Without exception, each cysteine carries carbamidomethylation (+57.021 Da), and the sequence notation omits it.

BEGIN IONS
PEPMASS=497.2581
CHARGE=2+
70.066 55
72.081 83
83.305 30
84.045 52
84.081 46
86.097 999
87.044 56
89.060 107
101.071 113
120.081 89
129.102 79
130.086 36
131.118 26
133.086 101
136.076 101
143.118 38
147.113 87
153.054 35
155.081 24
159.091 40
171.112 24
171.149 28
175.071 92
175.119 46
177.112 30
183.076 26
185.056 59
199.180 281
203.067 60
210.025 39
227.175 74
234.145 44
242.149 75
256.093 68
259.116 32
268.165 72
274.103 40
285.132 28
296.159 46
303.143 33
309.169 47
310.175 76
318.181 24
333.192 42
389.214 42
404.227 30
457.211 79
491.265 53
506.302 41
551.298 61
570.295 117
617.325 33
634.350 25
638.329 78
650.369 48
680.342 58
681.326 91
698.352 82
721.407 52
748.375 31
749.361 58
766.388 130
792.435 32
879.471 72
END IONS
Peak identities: 147.113 [y(1)], 310.175 [y(2)], 457.211 [y(3)], 570.295 [y(4)], 698.352 [y(5)], 183.076 [b(2)], 296.159 [b(3)], 129.102 [y(1)-H2O], 130.086 [y(1)-NH3], 634.350 [y(5)-CH4SO], 681.326 [y(5)-NH3], 84.045 [a(1)], 155.081 [a(2)], 268.165 [a(3)], 84.081 [K-NH3 immonium], 86.097 [L/I immonium], 101.071 [Q immonium], 136.076 [Y immonium]
Rank 1: [-17.0265]-QAIQLM[+15.9949]YK [very high]
Modified residues: cyclisation to pyroglutamate on the N-terminus and oxidation on M6 | Mass error: +1.6 ppm | Cleavages seen: 6 of 7 | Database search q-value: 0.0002 | Precursor neutral mass: 992.502 Da | Residues whose order the peaks leave open: Q1-A2

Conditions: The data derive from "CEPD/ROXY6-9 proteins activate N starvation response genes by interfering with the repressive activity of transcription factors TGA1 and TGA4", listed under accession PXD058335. The sample is from Arabidopsis thaliana. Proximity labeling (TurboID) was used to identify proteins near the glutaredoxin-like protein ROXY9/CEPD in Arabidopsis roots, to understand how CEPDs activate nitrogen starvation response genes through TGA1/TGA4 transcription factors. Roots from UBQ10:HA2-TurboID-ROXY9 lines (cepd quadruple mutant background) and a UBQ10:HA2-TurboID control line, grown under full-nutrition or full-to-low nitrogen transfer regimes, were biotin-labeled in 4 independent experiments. Recorded for this sample: strain: Col-0; material: root; treatment: biotin 150 µM, 1 h; extract: streptavidin pull-down of biotinylated proteins. Peptides were produced with trypsin as the protease. The peptides were measured on Q Exactive HF. Peaks come from MaxQuant's processed lists, in which most multiply charged fragments are given as 1+.